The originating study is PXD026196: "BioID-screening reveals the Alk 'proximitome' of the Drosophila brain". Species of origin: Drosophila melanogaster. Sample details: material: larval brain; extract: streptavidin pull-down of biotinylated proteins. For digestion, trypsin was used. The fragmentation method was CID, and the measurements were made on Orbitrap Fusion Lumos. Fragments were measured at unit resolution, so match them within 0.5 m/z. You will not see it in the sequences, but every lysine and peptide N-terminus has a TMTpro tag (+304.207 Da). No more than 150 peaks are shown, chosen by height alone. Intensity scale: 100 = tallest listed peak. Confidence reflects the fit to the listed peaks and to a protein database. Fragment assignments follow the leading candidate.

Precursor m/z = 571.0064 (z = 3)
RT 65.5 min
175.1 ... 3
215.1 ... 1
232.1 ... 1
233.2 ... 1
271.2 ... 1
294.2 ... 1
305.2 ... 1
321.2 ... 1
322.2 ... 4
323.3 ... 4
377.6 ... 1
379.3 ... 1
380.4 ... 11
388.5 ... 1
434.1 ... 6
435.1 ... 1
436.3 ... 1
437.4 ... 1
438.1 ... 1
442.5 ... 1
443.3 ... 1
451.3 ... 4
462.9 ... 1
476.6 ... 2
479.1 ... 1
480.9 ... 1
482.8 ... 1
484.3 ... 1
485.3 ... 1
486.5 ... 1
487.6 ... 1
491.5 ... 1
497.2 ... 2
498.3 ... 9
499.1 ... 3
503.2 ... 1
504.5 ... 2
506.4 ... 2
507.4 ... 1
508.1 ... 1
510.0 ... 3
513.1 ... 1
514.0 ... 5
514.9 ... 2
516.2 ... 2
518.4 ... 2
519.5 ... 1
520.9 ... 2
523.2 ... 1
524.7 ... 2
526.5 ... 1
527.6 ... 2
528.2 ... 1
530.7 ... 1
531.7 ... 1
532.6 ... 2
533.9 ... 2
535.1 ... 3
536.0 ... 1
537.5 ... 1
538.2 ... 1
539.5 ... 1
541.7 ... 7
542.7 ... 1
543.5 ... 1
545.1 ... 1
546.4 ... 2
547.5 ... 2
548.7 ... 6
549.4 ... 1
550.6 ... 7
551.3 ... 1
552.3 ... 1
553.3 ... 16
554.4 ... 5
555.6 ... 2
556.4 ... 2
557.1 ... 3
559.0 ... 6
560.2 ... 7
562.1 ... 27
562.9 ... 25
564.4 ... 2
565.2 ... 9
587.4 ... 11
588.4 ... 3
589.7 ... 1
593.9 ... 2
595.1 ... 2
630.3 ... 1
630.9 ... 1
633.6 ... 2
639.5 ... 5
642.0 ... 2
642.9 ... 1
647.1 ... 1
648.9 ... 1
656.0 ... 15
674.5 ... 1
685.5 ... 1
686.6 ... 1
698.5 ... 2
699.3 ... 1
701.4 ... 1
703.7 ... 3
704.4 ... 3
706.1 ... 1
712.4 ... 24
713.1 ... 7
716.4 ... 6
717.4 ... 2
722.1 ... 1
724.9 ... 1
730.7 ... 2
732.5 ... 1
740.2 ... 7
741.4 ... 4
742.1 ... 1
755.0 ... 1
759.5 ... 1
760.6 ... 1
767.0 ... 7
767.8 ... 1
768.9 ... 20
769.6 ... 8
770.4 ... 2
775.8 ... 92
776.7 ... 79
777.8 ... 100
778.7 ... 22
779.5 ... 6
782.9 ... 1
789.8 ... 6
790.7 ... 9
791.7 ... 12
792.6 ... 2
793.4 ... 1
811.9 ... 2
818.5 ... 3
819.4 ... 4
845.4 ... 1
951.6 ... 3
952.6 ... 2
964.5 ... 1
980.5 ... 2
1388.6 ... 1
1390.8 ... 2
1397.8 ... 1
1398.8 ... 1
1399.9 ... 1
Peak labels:
ion	m/z
y1 +R	175.1
y4 +WLL	587.4
y5 +E	716.4
y7²⁺ +KE	639.5
b3²⁺ +EKE	498.3
b5²⁺ +EW	656.0
b6²⁺ +L	712.4
b7²⁺ +L	768.9
y5-H2O	698.5
prec-H2O³⁺	565.2
y4 13C	588.4
y5-H2O 13C	699.3
y5 13C	717.4
Leading candidate: EKEEWLLR (95%)
Molecular formula: C66[13C]14H129N15[15N]4O21 | Calculated mass: 1709.9962 Da | Mass error: +0.7 ppm | Share of listed intensity explained: 14% | Protein: Pescadillo homolog (CG4364, Q9VL96) | Location: 583-590